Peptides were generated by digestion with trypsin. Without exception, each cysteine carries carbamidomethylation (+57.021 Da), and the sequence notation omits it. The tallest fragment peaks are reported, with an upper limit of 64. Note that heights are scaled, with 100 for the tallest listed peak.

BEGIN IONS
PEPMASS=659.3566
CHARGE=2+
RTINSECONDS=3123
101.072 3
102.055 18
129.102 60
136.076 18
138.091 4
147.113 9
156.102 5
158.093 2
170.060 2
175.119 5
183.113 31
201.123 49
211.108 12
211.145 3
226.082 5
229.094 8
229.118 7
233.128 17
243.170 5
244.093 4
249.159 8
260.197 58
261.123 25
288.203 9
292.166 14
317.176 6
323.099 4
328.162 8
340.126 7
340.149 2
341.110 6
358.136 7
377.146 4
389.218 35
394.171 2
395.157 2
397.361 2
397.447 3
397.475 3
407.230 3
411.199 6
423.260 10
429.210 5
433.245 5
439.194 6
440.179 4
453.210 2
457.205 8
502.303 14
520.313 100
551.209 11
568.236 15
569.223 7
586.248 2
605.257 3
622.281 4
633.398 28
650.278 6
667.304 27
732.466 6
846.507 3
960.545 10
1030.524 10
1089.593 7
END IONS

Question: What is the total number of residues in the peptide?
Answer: 11 residues.

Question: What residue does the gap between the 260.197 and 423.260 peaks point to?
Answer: Difference 163.063, in line with tyrosine (Y) (residue mass 163.063).

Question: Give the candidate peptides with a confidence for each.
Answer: EVENNVLPYKI [99%]

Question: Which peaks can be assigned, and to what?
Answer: y2 260.197 | y3 423.260 | y4 520.313 | y5 633.398 | y6 732.466 | y7 846.507 | y8 960.545 | y9 1089.593 | b2 229.118 | b5 586.248 | y2-NH3 243.170 | y4-H2O 502.303 | b2-H2O 211.108 | b3-H2O 340.149 | b5-H2O 568.236 | b5-NH3 569.223 | b6-H2O 667.304 | a1 102.055 | a2 201.123 | int. LP 211.145 | int. EN-H2O 226.082 | int. NN 229.094 | int. PY-CO 233.128 | int. EN 244.093 | int. PY 261.123 | int. YK 292.166 | int. NNV 328.162 | int. ENN-H2O 340.126 | int. ENN 358.136 | int. PYK 389.218 | int. VENN 457.205 | Y immonium 136.076